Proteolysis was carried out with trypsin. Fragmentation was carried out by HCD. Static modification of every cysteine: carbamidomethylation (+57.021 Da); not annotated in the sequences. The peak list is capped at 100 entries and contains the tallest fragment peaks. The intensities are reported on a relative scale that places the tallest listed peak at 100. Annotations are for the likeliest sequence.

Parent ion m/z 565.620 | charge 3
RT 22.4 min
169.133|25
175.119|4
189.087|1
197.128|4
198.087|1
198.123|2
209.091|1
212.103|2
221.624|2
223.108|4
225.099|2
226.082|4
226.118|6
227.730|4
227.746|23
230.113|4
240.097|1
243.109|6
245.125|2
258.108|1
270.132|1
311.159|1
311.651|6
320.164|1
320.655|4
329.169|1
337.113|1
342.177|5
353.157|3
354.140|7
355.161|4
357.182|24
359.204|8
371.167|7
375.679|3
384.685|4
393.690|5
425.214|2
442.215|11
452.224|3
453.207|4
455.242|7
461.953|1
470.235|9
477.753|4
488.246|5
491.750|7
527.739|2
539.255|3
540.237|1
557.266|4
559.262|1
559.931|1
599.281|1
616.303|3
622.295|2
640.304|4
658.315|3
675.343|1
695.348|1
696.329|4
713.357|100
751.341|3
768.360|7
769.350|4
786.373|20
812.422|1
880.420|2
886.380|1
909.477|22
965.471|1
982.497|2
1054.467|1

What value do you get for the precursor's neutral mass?
1693.838 Da, which is the difference m/z − 1.00728 multiplied by 3.

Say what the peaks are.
{"y1 +R": 175.119, "y3 +PS": 359.204, "y4 +E": 488.246, "y5 +Q": 616.303, "y6 +P": 713.357, "y6++": 357.182, "y7 +V": 812.422, "y8 +P": 909.477, "y8++": 455.242, "b2 +QN": 243.109, "b3 +Q": 371.167, "b4 +V": 470.235, "b5 +S": 557.266, "b6 +T": 658.315, "b7 +Q": 786.373, "b9 +PV": 982.497, "y2-NH3": 245.125, "y3-NH3": 342.177, "y5-NH3": 599.281, "y6-H2O": 695.348, "y6-NH3": 696.329, "b2-H2O": 225.099, "b2-NH3": 226.082, "b3-H2O": 353.157, "b3-NH3": 354.140, "b4-H2O": 452.224, "b4-NH3": 453.207, "b5-H2O": 539.255, "b5-NH3": 540.237, "b6-H2O": 640.304, "b7-H2O": 768.360, "b7-NH3": 769.350, "b9-NH3": 965.471, "internal PV-CO": 169.133, "internal ST": 189.087, "internal PV": 197.128, "internal QP-CO": 198.123, "internal TQ-H2O": 212.103, "internal QP": 226.118, "internal TQ": 230.113, "internal QE-H2O": 240.097, "internal QE": 258.108, "internal PQE": 355.161}

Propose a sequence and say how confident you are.
- QNQVSTQPVPQEPSR (prob. 99%)

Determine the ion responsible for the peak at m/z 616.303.
The signal at m/z 616.303 is annotated y5: the last 5 residues (QEPSR), charge 1+.

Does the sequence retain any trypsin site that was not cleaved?
None were missed.

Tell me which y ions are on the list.
y1, y3, y4, y5, y6, y7 and y8.